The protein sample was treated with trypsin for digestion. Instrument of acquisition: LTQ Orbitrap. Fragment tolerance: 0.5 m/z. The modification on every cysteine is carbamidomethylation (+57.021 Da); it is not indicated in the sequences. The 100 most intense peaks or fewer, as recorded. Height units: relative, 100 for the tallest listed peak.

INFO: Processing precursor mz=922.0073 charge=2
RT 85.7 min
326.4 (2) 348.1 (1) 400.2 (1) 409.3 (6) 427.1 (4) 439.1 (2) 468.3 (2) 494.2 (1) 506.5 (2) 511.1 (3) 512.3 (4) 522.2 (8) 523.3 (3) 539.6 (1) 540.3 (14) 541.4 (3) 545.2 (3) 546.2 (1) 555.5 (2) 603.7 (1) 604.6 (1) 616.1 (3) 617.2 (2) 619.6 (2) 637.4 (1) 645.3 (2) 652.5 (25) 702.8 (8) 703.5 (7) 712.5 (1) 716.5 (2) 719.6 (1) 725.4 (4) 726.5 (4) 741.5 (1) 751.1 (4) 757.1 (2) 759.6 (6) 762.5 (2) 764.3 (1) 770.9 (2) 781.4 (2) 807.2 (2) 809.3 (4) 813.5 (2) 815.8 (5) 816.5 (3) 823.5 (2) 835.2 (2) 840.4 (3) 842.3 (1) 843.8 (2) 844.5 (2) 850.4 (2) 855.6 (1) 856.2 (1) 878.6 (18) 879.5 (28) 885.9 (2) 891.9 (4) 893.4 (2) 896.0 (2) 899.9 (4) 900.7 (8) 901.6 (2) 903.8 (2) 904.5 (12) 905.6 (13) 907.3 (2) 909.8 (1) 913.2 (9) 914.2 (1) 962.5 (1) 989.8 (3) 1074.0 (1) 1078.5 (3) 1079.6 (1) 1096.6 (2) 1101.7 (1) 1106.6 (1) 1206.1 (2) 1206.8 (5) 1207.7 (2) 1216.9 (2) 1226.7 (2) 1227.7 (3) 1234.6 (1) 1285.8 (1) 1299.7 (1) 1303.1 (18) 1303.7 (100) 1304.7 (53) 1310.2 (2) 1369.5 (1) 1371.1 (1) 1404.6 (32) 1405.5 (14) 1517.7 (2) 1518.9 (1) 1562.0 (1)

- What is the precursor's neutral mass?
  Using (m/z − 1.00728) × 2, the mass is 1842.000 Da.

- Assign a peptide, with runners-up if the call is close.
  #1 VILITPPPLCEAAWEK(+6.02) (confident)

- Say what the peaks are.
  512.3: a5; 540.3: b5; 541.4: b5 isotope; 652.5: y11^2+; 702.8: y12^2+; 759.6: y13^2+; 815.8: y14^2+; 913.2: prec-H2O^2+; 1303.7: y11; 1404.6: y12; 1405.5: y12 isotope

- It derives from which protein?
  Isoamyl acetate-hydrolyzing esterase 1 homolog (Iah1, Q9DB29), residues 128 to 143.

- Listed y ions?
  y11, y12, y13 and y14.

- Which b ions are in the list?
  b5.